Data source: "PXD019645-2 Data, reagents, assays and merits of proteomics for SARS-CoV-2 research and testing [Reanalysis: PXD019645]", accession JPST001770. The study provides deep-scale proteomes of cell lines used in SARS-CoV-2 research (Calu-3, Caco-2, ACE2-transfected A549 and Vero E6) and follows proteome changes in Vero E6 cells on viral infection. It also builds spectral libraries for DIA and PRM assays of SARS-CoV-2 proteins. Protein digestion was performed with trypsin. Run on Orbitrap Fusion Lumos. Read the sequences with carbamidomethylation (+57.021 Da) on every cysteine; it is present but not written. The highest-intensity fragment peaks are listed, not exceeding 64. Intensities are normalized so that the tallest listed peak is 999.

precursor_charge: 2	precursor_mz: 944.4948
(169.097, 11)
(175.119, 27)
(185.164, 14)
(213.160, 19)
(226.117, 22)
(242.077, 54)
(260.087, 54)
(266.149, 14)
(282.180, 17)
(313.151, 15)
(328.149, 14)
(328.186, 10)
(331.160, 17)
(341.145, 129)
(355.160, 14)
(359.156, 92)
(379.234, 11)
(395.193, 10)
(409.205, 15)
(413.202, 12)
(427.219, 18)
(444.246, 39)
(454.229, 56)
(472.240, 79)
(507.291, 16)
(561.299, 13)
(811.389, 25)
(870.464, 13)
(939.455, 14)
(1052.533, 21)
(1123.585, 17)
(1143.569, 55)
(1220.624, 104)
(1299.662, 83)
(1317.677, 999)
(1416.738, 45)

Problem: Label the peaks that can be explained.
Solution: [(175.119, "y1 +R"), (561.299, "y5"), (811.389, "y7 +SY"), (939.455, "y8 +Q"), (1052.533, "y9 +L"), (1220.624, "y11 +PA"), (1317.677, "y12 +P"), (1416.738, "y13 +V"), (260.087, "b3 +DGS"), (359.156, "b4 +V"), (472.240, "b5 +L"), (1299.662, "y12-H2O"), (242.077, "b3-H2O"), (341.145, "b4-H2O"), (454.229, "b5-H2O"), (331.160, "a4"), (444.246, "a5"), (169.097, "internal PA"), (185.164, "internal VL-CO"), (213.160, "internal VL"), (266.149, "internal PPA"), (282.180, "internal PAL"), (379.234, "internal PPAL"), (507.291, "internal PPALQ")]

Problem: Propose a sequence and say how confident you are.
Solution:
- DGSVLVPPALQSYLGTDR 0.99

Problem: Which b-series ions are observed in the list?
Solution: b3, b4 and b5.

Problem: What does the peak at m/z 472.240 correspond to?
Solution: The m/z 472.240 peak is b5, meaning the first 5 residues (DGSVL), charge 1+.

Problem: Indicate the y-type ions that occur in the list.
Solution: y1, y5, y7, y8, y9, y11, y12 and y13.

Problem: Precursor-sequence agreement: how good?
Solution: Error +0.7 ppm vs. calculated m/z 944.4942.